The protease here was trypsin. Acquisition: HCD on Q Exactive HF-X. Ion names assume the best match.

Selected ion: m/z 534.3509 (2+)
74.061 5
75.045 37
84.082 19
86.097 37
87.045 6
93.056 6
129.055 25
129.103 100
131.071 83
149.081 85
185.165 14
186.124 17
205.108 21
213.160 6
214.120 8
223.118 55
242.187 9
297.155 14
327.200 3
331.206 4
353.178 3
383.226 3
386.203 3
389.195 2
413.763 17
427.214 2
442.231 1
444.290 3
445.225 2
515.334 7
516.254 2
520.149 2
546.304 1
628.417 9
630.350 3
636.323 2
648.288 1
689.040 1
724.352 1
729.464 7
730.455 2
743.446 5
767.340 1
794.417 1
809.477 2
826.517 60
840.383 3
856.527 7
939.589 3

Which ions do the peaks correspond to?
m/z 826.517: y_8
m/z 86.097: L/I immonium
m/z 84.082: K-NH3 immonium
m/z 413.763: y_8^2+
m/z 242.187: b_2
m/z 628.417: y_6
m/z 729.464: y_7
m/z 515.334: y_5
m/z 74.061: T immonium
m/z 331.206: y_3
m/z 444.290: y_4
m/z 939.589: y_9

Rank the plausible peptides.
KIPTLAIGVR
Match confidence: almost certain, 99%

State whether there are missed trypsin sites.
1 in total, after K1.

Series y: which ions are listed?
y3, y4, y5, y6, y7, y8 and y9.

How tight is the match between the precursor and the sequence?
Taking 534.3504 as the calculated m/z, the error equals +0.9 ppm.